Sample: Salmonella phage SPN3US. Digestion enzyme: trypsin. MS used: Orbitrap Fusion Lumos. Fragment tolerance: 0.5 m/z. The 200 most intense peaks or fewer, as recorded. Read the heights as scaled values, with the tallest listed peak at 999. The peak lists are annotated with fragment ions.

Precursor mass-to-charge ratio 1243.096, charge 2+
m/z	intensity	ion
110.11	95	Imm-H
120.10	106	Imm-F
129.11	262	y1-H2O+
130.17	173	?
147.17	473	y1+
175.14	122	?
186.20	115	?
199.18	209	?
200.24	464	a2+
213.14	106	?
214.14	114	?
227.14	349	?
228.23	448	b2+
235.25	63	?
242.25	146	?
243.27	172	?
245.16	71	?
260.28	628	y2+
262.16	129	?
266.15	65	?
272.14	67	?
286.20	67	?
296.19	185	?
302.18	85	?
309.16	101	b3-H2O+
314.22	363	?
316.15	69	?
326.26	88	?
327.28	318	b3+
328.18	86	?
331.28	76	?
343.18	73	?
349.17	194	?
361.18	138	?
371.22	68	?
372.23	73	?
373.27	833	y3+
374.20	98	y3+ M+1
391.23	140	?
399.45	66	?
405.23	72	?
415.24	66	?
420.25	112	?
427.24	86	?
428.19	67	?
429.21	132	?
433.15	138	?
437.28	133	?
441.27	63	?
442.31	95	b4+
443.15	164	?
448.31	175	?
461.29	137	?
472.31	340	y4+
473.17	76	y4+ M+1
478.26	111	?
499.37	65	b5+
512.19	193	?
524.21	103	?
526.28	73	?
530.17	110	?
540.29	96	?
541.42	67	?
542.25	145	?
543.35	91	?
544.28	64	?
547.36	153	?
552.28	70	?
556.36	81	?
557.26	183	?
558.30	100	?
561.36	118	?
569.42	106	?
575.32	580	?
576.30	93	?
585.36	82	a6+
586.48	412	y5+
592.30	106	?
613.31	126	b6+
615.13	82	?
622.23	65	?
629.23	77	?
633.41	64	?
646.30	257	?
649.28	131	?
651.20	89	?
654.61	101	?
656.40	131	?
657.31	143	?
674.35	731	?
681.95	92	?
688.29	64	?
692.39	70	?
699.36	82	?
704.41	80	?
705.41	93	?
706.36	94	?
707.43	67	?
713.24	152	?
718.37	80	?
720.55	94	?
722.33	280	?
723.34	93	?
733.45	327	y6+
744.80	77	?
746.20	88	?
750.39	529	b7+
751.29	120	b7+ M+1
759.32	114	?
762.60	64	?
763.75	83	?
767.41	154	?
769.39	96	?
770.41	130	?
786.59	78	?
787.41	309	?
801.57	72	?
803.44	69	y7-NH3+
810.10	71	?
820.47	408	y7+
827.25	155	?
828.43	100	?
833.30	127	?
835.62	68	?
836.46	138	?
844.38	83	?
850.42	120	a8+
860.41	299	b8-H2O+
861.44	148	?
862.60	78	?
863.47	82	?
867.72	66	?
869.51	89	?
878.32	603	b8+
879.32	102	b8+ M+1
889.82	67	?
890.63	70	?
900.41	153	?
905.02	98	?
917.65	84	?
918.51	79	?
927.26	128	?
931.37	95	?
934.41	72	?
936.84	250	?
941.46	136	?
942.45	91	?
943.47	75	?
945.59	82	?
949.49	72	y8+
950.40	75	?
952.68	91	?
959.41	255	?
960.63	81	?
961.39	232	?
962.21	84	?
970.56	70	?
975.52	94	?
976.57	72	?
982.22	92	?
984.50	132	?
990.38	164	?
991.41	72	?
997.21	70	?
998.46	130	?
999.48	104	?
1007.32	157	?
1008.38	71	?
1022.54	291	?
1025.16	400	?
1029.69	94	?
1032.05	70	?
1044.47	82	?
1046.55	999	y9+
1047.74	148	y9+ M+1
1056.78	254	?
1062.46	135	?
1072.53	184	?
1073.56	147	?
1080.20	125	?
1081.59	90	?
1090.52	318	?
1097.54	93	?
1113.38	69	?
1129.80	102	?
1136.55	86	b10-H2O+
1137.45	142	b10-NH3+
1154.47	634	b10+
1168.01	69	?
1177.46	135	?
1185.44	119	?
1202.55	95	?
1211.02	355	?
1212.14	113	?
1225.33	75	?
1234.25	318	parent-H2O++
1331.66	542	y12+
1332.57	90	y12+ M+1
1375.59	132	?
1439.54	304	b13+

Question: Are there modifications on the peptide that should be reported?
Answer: Yes. Modification entry: oxidation on M9.

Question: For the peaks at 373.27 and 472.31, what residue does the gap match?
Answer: The difference is 99.04, which corresponds to valine (V), residue mass 99.07.

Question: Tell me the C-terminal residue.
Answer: K (lysine).

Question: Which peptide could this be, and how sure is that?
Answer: NIVDGNHQM[+15.9949]EPGMPESFNVLLK
Estimated confidence: very high

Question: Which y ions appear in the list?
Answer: y1, y2, y3, y4, y5, y6, y7, y8, y9 and y12.

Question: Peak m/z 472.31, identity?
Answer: m/z 472.31 is identified as y4+, representing the last 4 residues (VLLK), charge 1+.

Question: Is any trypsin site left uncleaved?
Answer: It has none.